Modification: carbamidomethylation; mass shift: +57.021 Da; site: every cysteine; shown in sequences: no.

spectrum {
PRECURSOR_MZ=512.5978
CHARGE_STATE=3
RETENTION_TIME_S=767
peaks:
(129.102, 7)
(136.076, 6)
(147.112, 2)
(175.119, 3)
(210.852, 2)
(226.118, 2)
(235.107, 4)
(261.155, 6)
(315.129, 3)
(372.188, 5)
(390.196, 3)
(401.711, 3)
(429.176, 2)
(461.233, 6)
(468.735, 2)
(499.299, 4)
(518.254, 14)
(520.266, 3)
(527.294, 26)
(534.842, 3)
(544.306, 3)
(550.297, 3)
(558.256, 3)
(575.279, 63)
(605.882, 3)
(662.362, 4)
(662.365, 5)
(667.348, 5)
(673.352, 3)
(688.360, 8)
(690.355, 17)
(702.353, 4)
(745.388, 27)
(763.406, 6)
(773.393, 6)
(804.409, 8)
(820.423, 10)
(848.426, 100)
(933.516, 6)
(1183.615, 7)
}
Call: LRQEYTGLGGAENK 99%
Modified residues: none
Elemental formula: C65H106N20O23
Share of listed intensity explained: 81%
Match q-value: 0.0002
Observed mass: 1534.772 Da
Annotated peaks:
| m/z | ion |
|---|---|
| 147.112 | y1 +K |
| 261.155 | y2 +N |
| 390.196 | y3 +E |
| 461.233 | y4 +A |
| 518.254 | y5 +G |
| 575.279 | y6 +G |
| 688.360 | y7 +L |
| 745.388 | y8 +G |
| 527.294 | b4 |
| 690.355 | b5 +Y |
| 848.426 | b7 +TG |
| 129.102 | y1-H2O |
| 372.188 | y3-H2O |
| 558.256 | y6-NH3 |
| 773.393 | b6-H2O |
| 499.299 | a4 |
| 662.362 | a5 |
| 820.423 | a7 |
| 315.129 | int AEN |
| 136.076 | immonium Y |

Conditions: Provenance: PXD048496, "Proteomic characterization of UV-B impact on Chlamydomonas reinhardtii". Sample organism: Chlamydomonas reinhardtii. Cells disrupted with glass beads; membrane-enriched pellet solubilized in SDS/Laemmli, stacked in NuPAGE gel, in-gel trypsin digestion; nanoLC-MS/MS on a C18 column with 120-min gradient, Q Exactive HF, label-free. Recorded for this sample: material: cells, membrane-enriched pellet; treatment: UV-B; time: 16 h; medium: High Salt Medium. The peptides result from digestion with trypsin. MS used: Q Exactive HF.